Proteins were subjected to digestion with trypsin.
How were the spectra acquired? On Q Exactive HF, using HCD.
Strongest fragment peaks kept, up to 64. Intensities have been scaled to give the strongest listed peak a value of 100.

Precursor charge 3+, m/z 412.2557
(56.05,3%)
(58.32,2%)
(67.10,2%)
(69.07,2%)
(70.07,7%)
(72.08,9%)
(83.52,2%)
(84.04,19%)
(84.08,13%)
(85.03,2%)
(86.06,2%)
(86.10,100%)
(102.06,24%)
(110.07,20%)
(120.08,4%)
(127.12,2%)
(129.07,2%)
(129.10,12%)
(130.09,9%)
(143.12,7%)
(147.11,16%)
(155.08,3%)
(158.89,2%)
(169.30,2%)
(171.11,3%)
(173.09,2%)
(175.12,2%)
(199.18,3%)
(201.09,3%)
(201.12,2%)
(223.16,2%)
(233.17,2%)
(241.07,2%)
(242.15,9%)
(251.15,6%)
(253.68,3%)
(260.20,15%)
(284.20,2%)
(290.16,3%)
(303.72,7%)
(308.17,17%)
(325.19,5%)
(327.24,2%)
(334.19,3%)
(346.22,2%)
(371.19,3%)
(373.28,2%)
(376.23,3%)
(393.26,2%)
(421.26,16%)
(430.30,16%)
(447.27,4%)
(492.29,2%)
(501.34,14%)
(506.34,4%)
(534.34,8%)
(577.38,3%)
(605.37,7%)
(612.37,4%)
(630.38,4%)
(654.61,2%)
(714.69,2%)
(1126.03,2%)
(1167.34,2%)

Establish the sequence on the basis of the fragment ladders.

Precursor: m/z 412.2557; charge: 3+; neutral mass: 1233.745 Da.

y series from the C-terminal end, starting value H2O + H+ (19.018):
y1 147.11: +128.09 = K
y2 260.20: +113.09 = L/I
y3 373.28: +113.08 = L/I
y4 430.30: +57.02 = G
y5 501.34: +71.04 = A
y6 630.38: +129.04 = E
Final y -> MH+: 604.37 = a gap, left open

b ions: N-terminus first, starting mass one proton (1.007):
b2 171.11: +170.10 = possibly A + V, or G + L/I (order not shown)
b3 308.17: +137.06 = H
b4 421.26: +113.09 = L/I
b5 534.34: +113.08 = L/I
b6 605.37: +71.03 = A

Reading, N- to C-terminus: <gap 170.10>HLLAEAGLLK (unresolved stretches are given as masses). Any L could be I.

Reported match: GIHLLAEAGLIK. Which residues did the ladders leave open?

GI weighs 170.106, for the gap of 170.10.
Whole peptide: calculated 1233.745 Da, measured 1233.745.

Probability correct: 0.99
Ion assignments: E-H2O immonium = 84.04; K-NH3 immonium = 84.08; L/I immonium = 86.10; E immonium = 102.06; H immonium = 110.07; int(AG) = 129.07; y_1-H2O = 129.10; y_1-NH3 = 130.09; a_2 = 143.12; y_1 = 147.11; b_2 = 171.11; int(AE-CO) = 173.09; int(AE) = 201.09; int(IH-CO) = 223.16; int(AGL) = 242.15; int(IH) = 251.15; y_2 = 260.20; int(GLI) = 284.20; b_3-H2O = 290.16; b_3 = 308.17; int(EAGL) = 371.19; y_3 = 373.28; a_4 = 393.26; b_4 = 421.26; y_4 = 430.30; y_5 = 501.34; a_5 = 506.34; b_5 = 534.34; b_6 = 605.37; y_6-H2O = 612.37; y_6 = 630.38